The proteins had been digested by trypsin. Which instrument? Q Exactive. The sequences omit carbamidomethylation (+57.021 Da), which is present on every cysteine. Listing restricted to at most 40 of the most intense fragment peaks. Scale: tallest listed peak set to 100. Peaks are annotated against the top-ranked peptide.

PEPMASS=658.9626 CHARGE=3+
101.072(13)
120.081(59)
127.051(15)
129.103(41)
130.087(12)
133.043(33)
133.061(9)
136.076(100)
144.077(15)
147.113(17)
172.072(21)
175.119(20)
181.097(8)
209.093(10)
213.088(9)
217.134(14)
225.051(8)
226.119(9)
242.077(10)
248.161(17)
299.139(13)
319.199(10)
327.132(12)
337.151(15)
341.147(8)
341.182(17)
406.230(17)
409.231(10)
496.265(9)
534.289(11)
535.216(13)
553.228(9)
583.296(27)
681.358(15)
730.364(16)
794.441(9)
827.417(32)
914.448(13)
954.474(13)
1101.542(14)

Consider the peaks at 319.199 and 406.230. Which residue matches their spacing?
The gap is 87.031, which matches serine (S), residue mass 87.032.

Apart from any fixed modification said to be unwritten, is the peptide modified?
No reportable modification.

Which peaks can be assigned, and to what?
mz,ion
101.072,Imm-Q
120.081,Imm-F
129.103,y1-H2O
130.087,y1-NH3
133.043,Imm-C(cam)
144.077,a2
147.113,y1
172.072,b2
242.077,b3-NH3
248.161,y2
319.199,y3
341.182,y6++
406.230,y4
534.289,y5
681.358,y6
794.441,y7
954.474,y8
1101.542,y9

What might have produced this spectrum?
NGSDCPDKFCLFQSATK
Conf.: very strong

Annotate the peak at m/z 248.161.
Ion: y2. m/z: 248.161. Corresponds to the last 2 residues (TK), charge 1+.

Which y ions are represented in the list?
y1, y2, y3, y4, y5, y6, y7, y8 and y9.

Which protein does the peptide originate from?
Transferrin (O97677), residues 6 to 22.

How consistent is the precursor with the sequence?
Theoretical m/z = 658.9610, thus error = +2.4 ppm.